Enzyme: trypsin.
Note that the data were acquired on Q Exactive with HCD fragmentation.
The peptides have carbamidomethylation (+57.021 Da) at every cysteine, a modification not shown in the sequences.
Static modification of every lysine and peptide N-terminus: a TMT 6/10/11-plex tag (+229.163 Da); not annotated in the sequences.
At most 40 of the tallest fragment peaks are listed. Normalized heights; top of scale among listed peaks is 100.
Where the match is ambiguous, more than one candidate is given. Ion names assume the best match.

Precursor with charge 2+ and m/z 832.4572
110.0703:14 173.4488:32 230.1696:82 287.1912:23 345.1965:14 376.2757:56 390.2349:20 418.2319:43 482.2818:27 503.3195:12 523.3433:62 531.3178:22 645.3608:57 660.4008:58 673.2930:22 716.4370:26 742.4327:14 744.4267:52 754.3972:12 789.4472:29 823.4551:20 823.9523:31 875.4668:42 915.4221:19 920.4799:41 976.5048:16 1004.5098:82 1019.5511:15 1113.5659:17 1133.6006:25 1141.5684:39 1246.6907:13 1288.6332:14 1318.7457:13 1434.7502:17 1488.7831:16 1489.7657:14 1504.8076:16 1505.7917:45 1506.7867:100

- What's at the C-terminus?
  K, that is, lysine.

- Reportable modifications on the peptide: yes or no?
  Negative.

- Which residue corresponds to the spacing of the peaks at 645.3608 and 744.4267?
  The gap equals 99.0659 and corresponds to valine (V), which has a residue mass of 99.0684.

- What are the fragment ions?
  376.2757 -> y1, 523.3433 -> y2, 660.4008 -> y3, 789.4472 -> y4, 920.4799 -> y5, 1019.5511 -> y6, 1133.6006 -> y7, 1246.6907 -> y8, 287.1912 -> b1, 418.2319 -> b2, 531.3178 -> b3, 645.3608 -> b4, 744.4267 -> b5, 875.4668 -> b6, 1004.5098 -> b7, 1141.5684 -> b8, 1288.6332 -> b9, 390.2349 -> a2, 503.3195 -> a3, 716.4370 -> a5, 1113.5659 -> a8, 823.4551 -> prec-18^2+, 823.9523 -> prec-17^2+, 110.0703 -> imm. H, 230.1696 -> intact tag

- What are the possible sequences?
  GMLNVMEHFK [99%]

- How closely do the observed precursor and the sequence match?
  Computed m/z 832.4569, giving +0.4 ppm error.